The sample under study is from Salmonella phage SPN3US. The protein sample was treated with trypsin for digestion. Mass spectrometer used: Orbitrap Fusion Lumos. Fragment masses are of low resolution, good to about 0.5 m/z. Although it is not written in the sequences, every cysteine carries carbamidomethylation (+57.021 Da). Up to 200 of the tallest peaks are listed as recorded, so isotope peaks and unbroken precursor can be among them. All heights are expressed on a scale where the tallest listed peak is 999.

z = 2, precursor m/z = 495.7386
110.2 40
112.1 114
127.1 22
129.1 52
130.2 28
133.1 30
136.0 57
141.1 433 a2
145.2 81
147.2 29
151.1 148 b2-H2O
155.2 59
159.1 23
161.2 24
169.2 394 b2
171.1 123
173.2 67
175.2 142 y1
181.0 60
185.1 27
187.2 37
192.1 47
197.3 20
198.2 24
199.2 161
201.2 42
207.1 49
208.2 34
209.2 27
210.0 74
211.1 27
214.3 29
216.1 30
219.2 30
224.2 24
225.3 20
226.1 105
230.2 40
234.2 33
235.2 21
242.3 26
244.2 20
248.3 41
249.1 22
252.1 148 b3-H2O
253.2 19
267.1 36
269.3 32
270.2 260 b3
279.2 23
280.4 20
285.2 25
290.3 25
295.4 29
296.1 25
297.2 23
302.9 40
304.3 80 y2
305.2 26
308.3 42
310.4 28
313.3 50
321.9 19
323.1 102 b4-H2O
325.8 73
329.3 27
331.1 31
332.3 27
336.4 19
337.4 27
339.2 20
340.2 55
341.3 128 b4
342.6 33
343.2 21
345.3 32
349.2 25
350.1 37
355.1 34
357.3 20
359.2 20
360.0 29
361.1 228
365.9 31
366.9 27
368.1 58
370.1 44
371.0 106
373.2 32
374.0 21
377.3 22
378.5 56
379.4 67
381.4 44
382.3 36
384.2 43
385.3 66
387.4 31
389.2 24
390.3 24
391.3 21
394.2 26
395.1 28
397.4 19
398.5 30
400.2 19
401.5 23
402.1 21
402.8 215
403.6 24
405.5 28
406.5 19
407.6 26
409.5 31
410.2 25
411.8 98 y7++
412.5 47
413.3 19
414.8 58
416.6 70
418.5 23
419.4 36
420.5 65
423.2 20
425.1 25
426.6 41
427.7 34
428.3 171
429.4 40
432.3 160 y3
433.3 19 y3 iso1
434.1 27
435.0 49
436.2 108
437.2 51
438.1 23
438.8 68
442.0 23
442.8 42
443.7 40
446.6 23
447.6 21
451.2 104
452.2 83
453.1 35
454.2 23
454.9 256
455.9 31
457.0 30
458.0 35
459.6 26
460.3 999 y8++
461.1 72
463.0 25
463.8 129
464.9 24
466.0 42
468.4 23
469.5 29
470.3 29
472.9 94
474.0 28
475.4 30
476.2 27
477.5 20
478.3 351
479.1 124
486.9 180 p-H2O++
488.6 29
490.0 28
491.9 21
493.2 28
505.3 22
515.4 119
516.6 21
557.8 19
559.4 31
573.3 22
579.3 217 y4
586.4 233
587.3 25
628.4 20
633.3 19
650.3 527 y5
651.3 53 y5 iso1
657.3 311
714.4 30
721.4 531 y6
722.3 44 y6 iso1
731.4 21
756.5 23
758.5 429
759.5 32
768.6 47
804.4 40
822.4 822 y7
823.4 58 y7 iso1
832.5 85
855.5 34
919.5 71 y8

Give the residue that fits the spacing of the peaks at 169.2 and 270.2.
Taking the difference yields 101.0, in agreement with threonine (T), residue mass 101.0.

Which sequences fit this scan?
{"APTAAM(+15.99)QER": "99%"}

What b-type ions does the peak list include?
b2, b3 and b4.

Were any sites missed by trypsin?
None present.

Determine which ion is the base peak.
You are looking at y8++ at m/z 460.3, which corresponds to the last 8 residues (PTAAMQER), charge 2+.

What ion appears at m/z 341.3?
The m/z 341.3 peak is b4, meaning the first 4 residues (APTA), charge 1+.